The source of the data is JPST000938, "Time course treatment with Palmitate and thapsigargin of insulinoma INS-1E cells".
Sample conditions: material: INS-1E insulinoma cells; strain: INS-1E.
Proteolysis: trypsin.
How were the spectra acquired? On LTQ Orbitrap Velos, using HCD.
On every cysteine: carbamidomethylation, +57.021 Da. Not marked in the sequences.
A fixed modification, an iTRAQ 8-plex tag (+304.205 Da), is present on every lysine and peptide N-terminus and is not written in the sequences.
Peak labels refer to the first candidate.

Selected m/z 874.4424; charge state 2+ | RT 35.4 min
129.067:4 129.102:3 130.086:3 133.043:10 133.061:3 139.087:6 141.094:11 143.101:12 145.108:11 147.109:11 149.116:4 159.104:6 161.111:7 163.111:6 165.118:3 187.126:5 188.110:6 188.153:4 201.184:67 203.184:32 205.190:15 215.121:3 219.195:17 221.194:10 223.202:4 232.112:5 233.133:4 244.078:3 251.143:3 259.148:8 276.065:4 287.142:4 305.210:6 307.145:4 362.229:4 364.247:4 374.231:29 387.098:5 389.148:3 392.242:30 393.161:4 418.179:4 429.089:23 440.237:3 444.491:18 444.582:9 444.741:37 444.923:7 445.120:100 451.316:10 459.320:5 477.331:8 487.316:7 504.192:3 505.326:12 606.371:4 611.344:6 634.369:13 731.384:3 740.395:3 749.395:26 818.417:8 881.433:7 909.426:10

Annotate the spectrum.
ion	m/z
b1+	392.242
b4+	749.395
b3+	634.369
b2+	505.326
y1+	451.316
b5+	909.426
immonium C(cam)	133.043
a2+	477.331
b2-H2O+	487.316
a5+	881.433
whole tag	305.210
y2+	611.344
a3+	606.371
a1+	364.247
b4-H2O+	731.384
y3+	740.395

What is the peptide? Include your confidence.
SLEDCVECK
Estimated confidence: confident